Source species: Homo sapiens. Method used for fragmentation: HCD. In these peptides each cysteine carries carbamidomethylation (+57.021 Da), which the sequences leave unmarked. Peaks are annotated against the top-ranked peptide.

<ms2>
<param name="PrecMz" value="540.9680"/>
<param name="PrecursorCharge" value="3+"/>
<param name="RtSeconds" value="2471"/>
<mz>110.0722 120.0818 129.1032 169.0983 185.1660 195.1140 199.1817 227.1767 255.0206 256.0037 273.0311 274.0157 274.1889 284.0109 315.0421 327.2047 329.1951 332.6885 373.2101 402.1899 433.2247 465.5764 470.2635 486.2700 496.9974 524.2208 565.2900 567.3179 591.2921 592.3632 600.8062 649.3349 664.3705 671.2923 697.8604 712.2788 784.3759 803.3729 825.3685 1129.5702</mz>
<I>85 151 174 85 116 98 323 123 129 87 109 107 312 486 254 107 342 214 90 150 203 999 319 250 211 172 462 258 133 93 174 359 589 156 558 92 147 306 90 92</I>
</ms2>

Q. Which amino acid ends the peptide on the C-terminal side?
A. Arginine, symbol R.

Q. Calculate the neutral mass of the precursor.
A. 1619.882 Da, calculated as (m/z − 1.00728) × 3.

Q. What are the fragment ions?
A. y3+ +GPR 329.1951; y5+ +FD 591.2921; y7+ +PD 803.3729; y7++ 402.1899; y10+ +PTK 1129.5702; y10++ 565.2900; y11++ +A 600.8062; y12++ +P 649.3349; y12+++ 433.2247; y13++ +P 697.8604; y13+++ 465.5764; b2+ +II 227.1767; a2+ 199.1817; internal PTK 327.2047; Imm-F 120.0818

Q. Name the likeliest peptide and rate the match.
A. IIPPAPTKPDFDGPR - 99%